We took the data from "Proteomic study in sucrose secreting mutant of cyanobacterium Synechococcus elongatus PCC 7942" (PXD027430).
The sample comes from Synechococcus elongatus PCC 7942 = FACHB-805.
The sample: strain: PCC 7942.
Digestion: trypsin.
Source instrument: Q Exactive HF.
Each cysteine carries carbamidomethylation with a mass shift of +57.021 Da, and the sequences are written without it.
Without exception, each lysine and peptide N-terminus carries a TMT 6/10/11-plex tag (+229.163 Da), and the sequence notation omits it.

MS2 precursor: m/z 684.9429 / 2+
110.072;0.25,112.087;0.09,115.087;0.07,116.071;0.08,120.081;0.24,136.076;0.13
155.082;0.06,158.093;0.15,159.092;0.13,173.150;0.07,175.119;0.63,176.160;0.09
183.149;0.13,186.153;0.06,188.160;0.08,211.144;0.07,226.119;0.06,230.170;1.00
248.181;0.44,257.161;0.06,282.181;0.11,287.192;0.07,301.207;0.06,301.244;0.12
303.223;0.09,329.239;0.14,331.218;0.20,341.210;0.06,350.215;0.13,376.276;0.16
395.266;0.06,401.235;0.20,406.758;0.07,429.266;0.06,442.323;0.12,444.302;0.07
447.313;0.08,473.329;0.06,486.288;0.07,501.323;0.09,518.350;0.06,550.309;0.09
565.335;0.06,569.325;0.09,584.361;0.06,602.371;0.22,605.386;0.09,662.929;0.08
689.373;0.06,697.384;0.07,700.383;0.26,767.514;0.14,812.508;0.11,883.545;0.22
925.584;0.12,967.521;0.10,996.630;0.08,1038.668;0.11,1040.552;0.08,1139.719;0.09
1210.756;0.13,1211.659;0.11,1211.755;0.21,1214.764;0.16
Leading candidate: TLGTPIAIVVR
Estimated probability: 0.99
Monoisotopic mass: 1367.8703 Da
Error: +0.7 ppm
Intensity explained: 42%
Protein's organism: Synechococcus elongatus
Order not fixed by the main ion series: P5-I6
Labelled peaks: 175.12 y1; 767.51 y7; 925.58 y9; 1038.67 y10; 331.22 b1; 444.30 b2; 501.32 b3; 602.37 b4; 812.51 b6; 883.55 b7; 996.63 b8; 158.09 y1-17; 257.16 y2-17; 584.36 b4-18; 303.22 a1; 473.33 a3; 282.18 internal-PIA; 395.27 internal-PIAI; 112.09 Imm-R-17; 230.17 intact tag